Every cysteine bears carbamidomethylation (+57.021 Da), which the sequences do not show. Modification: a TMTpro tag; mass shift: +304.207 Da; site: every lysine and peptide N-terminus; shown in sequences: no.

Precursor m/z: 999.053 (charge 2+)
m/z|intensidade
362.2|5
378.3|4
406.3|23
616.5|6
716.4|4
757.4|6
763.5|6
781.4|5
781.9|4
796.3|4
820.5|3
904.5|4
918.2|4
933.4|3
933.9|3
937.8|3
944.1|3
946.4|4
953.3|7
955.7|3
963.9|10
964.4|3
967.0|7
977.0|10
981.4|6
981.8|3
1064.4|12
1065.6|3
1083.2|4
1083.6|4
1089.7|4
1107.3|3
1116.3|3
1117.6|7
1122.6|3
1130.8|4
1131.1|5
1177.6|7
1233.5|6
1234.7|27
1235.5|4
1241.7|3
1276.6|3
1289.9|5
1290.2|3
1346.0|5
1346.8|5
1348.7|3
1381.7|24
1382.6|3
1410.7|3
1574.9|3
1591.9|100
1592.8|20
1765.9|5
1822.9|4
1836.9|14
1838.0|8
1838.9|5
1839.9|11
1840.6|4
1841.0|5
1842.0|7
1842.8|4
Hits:
1) TPLFGICFGNQILGR | high, 99%
PTMs: only the fixed ones | Formula: C85[13C]7H146N22[15N]2O23S | Monoisotopic mass: 1996.0889 Da | Bonds covered: 9 of 14 | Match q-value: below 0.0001 | Measured neutral mass: 1996.091 Da | Order taken from the database: P2-L3, G9-L13
Identified fragments: 757.4 y(7), 904.5 y(8) +F, 1064.4 y(9) +C, 1177.6 y(10) +I, 1234.7 y(11) +G, 1381.7 y(12) +F, 1591.9 y(14) +PL, 406.3 b(1) +T, 616.5 b(3) +PL, 763.5 b(4) +F, 820.5 b(5) +G, 1765.9 b(13), 1822.9 b(14) +G, 378.3 a(1), 1235.5 y(11) iso1, 1382.6 y(12) iso1, 1592.8 y(14) iso1

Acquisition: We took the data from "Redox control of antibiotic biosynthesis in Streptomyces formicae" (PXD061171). The material is from Streptomyces formicae. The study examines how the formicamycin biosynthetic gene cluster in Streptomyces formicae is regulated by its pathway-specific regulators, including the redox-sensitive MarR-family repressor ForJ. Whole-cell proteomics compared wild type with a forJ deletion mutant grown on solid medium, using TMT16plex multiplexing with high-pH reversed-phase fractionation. The sample: material: whole-cell biomass; medium: SFM agar; time: 5 days growth. Enzyme: trypsin. Instrument: Orbitrap Eclipse; fragmentation: CID. The fragment scans are low resolution (about ±0.5 m/z).